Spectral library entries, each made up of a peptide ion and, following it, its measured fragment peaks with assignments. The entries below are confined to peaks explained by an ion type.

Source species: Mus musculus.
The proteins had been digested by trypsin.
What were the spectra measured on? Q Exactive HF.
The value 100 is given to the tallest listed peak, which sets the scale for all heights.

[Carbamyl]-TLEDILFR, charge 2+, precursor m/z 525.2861
mass=74.061, height=31 T immonium
mass=84.045, height=5 E-H2O immonium
mass=86.097, height=100 L/I immonium
mass=102.055, height=5 E immonium
mass=112.087, height=2 R-NH3 immonium
mass=120.081, height=12 F immonium
mass=145.061, height=14 b1
mass=175.119, height=35 y1
mass=201.124, height=4 int. DI-CO
mass=215.139, height=25 int. LE-CO
mass=229.119, height=5 int. DI
mass=233.165, height=4 int. LF-CO
mass=240.134, height=26 b2-H2O
mass=243.134, height=10 int. LE
mass=245.077, height=4 int. ED
mass=261.160, height=3 int. LF
mass=305.161, height=12 y2-NH3
mass=322.187, height=27 y2
mass=342.203, height=3 int. DIL
mass=358.161, height=17 int. LED
mass=387.185, height=2 b3
mass=418.245, height=7 y3-NH3
mass=435.271, height=28 y3
mass=471.247, height=1 int. LEDI
mass=502.213, height=2 b4
mass=548.356, height=62 y4
mass=646.358, height=1 y5-NH3
mass=663.383, height=61 y5
mass=774.416, height=13 y6-H2O
mass=792.426, height=66 y6
mass=905.506, height=21 y7
Confidence: 90%

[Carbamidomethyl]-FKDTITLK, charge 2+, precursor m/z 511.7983
mass=84.081, height=25 K-NH3 immonium
mass=86.097, height=26 L/I immonium
mass=120.081, height=10 F immonium
mass=129.102, height=48 y1-H2O
mass=130.087, height=15 y1-NH3
mass=147.113, height=23 y1
mass=177.102, height=100 a1
mass=242.187, height=3 y2-H2O
mass=244.130, height=3 int. KD
mass=260.198, height=10 y2
mass=298.177, height=2 int. TIT-H2O
mass=312.156, height=6 int. DTI-H2O
mass=316.188, height=2 int. TIT
mass=330.167, height=3 int. DTI
mass=333.193, height=4 b2
mass=345.176, height=2 int. KDT
mass=361.245, height=13 y3
mass=431.213, height=8 int. DTIT
mass=448.221, height=2 b3
mass=474.328, height=3 y4
mass=549.267, height=1 b4
mass=575.377, height=10 y5
mass=672.393, height=4 y6-H2O
mass=690.404, height=36 y6
mass=745.389, height=1 b6-H2O
mass=801.477, height=1 y7-NH3
mass=818.498, height=13 y7
Confidence: 85%

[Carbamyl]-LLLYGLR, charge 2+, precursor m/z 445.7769
mass=86.097, height=100 L/I immonium
mass=129.102, height=63 a1
mass=136.076, height=15 Y immonium
mass=143.117, height=3 int. GL-CO
mass=157.097, height=60 b1
mass=171.113, height=2 int. GL
mass=175.119, height=21 y1
mass=199.181, height=24 int. LL-CO
mass=221.092, height=2 int. YG
mass=227.176, height=10 int. LL
mass=242.186, height=3 a2
mass=249.159, height=4 int. LY-CO
mass=270.181, height=31 b2
mass=277.155, height=2 int. LY
mass=288.204, height=3 y2
mass=328.198, height=8 y3-NH3
mass=334.178, height=6 int. LYG
mass=345.225, height=22 y3
mass=491.262, height=10 y4-NH3
mass=508.288, height=66 y4
mass=604.351, height=3 y5-NH3
mass=621.372, height=68 y5
mass=734.456, height=24 y6
Confidence: 90%